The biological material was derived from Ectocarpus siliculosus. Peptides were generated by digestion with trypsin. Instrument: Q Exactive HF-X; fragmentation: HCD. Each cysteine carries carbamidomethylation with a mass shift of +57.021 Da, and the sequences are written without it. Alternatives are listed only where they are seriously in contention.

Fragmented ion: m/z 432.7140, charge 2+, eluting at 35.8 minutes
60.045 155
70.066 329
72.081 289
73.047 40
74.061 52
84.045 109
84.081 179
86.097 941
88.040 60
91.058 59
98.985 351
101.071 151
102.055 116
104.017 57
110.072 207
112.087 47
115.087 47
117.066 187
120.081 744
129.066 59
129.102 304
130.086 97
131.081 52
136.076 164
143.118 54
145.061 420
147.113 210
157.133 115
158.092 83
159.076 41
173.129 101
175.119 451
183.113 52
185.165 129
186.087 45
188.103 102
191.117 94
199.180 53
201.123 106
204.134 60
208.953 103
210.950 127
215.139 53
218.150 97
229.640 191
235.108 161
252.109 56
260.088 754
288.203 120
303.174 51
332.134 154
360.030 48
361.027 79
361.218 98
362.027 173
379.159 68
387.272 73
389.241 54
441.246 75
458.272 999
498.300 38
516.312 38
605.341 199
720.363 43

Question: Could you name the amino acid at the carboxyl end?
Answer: Arginine, symbol R.

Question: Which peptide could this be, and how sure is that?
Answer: SGDFPSVR
How sure: 99%
Other possibilities: n/a

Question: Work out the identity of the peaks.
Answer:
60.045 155 a1
70.066 329 imm(P)
72.081 289 imm(V)
73.047 40 none
74.061 52 none
84.045 109 none
84.081 179 none
86.097 941 none
88.040 60 imm(D)
91.058 59 none
98.985 351 none
101.071 151 none
102.055 116 none
104.017 57 none
110.072 207 none
112.087 47 imm(R-17)
115.087 47 none
117.066 187 a2
120.081 744 imm(F)
129.066 59 none
129.102 304 none
130.086 97 none
131.081 52 none
136.076 164 none
143.118 54 none
145.061 420 b2
147.113 210 none
157.133 115 none
158.092 83 y1-17
159.076 41 none
173.129 101 none
175.119 451 y1
183.113 52 none
185.165 129 none
186.087 45 none
188.103 102 none
191.117 94 none
199.180 53 none
201.123 106 none
204.134 60 none
208.953 103 none
210.950 127 none
215.139 53 none
218.150 97 none
229.640 191 y4^2
235.108 161 none
252.109 56 none
260.088 754 b3
288.203 120 none
303.174 51 y5^2
332.134 154 none
360.030 48 none
361.027 79 none
361.218 98 y3
362.027 173 none
379.159 68 none
387.272 73 none
389.241 54 none
441.246 75 y4-17
458.272 999 y4
498.300 38 none
516.312 38 none
605.341 199 y5
720.363 43 y6

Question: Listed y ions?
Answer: y1, y3, y4, y5 and y6.

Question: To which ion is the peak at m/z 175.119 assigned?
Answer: That peak, m/z 175.119, is y1: the last residue (R), charge 1+.

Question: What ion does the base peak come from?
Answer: m/z 458.272: y4, the last 4 residues (PSVR), charge 1+.

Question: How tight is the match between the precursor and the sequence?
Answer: The m/z should be 432.7141 in theory, so the error is -0.3 ppm.